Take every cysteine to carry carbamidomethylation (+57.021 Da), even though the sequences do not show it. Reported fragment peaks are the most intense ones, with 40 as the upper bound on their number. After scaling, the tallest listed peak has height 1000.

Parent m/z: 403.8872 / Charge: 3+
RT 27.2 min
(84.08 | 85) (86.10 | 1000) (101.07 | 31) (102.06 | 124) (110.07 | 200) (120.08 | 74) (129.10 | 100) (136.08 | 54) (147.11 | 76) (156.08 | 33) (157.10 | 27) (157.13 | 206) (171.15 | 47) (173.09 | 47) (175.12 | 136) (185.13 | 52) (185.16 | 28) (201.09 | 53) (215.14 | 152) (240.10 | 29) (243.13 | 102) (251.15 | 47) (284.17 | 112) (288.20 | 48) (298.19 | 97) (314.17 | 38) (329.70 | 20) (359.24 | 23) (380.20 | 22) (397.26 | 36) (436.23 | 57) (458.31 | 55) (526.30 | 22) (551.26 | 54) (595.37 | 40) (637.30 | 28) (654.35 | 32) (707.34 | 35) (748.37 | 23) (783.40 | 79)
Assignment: LEAIEQELHK, high, 99%
Elemental formula: C53H88N14O18; Theoretical neutral mass: 1208.6401 Da; Mass error: -0.3 ppm; Matched intensity: 74%; Cleavages seen: 8 of 9; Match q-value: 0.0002; Order not fixed by the main ion series: L1-E2
Peak assignments:
ion	m/z
Imm-K-NH3	84.08
Imm-L/I	86.10
Imm-Q	101.07
Imm-E	102.06
Imm-H	110.07
y1-H2O	129.10
y1	147.11
AI-CO internal	157.13
EA-CO internal	173.09
AI internal	185.13
EA internal	201.09
a2	215.14
b2	243.13
LH internal	251.15
y2	284.17
b3	314.17
y3	397.26
y4	526.30
y5	654.35
y6	783.40

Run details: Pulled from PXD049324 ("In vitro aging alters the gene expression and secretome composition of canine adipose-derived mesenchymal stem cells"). The sample was sourced from Canis lupus familiaris. Experimental condition: strain: adipose-derived mesenchymal stem cells; material: secretome (conditioned culture medium); health: healthy donor; medium: serum-free DMEM low glucose, 48 h; extract: TCA/deoxycholate protein precipitation, trypsin digest. Digestion: trypsin. Instrument = Q Exactive Plus.